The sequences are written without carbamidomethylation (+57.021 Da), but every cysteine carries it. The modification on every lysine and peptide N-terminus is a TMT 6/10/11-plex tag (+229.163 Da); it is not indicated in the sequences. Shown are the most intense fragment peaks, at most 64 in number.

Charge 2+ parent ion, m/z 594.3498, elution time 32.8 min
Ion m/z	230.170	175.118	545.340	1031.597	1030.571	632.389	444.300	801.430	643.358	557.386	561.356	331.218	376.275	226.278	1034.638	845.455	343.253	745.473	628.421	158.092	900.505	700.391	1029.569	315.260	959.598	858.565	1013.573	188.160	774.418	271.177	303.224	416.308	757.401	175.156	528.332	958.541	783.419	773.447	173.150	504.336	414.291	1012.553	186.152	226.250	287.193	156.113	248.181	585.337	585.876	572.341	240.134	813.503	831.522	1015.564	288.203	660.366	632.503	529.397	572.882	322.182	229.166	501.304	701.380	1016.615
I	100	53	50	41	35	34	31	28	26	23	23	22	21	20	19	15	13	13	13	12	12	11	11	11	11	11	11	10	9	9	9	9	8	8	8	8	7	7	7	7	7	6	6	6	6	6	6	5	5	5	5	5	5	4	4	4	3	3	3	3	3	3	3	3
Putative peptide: LANN[+0.9840]GTVLR (0.99)
Modifications: deamidation on N4
Elemental formula: C48[13C]4H91N14[15N]O16
Theoretical neutral mass: 1186.6873 Da
Mass error: -1.9 ppm
Intensity explained: 45%
Cleavages seen: 8 of 8
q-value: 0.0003
Species: Homo sapiens
Order not fixed by the main ion series: none
Peak assignments:
m/z 158.092: y1-NH3+
m/z 175.118: y1+
m/z 230.170: cleaved tag
m/z 271.177: y2-NH3+
m/z 288.203: y2+
m/z 315.260: a1+
m/z 343.253: b1+
m/z 414.291: b2+
m/z 528.332: b3+
m/z 545.340: y5+
m/z 585.337: parent-H2O++
m/z 643.358: b4+
m/z 660.366: y6+
m/z 700.391: b5+
m/z 774.418: y7+
m/z 783.419: b6-H2O+
m/z 801.430: b6+
m/z 845.455: y8+
m/z 900.505: b7+
m/z 1013.573: b8+

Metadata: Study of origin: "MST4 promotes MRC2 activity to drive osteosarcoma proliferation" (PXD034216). The material is from Homo sapiens. Sample details: strain: SaOS-2; material: osteosarcoma cells; tmt mix: MST4 overexpression and empty vector control, three replicates each. Cleavage enzyme: trypsin. MS/MS on Orbitrap Fusion, fragmentation by HCD.